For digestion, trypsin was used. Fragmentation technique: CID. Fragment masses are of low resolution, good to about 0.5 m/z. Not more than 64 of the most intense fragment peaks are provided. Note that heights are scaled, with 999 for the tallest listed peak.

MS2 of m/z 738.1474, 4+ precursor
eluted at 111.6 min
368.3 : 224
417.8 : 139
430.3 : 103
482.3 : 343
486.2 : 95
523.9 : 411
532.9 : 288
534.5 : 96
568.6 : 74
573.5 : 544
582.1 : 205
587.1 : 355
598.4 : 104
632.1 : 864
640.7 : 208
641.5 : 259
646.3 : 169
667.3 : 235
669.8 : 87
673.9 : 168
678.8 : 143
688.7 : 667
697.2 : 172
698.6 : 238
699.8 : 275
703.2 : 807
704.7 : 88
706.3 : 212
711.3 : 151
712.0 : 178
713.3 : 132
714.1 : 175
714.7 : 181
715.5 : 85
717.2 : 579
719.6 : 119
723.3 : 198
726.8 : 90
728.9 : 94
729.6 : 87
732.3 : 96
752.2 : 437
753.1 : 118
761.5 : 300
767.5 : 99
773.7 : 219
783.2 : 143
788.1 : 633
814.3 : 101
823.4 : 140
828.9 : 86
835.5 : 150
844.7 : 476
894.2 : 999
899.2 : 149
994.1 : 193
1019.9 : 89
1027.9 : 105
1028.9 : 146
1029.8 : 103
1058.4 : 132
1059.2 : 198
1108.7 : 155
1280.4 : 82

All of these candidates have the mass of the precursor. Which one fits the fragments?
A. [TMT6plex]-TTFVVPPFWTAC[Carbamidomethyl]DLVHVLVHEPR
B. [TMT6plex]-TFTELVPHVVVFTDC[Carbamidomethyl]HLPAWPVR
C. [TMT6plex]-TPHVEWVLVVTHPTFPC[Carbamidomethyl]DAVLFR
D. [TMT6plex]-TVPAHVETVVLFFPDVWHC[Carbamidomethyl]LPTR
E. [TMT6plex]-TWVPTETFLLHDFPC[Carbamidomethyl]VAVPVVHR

It is D, [TMT6plex]-TVPAHVETVVLFFPDVWHC[Carbamidomethyl]LPTR.

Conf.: 99%
Annotated peaks: 486.2: y4, 646.3: y5, 783.2: y6, 714.7: y11²⁺, 788.1: y12²⁺, 844.7: y13²⁺, 894.2: y14²⁺, 994.1: y16²⁺, 1058.4: y17²⁺, 430.3: b2, 598.4: b4, 368.3: b5²⁺, 417.8: b6²⁺, 482.3: b7²⁺, 532.9: b8²⁺, 632.1: b10²⁺, 688.7: b11²⁺, 835.5: b13²⁺ or y13-H2O²⁺, 1280.4: y10 or b20-H2O²⁺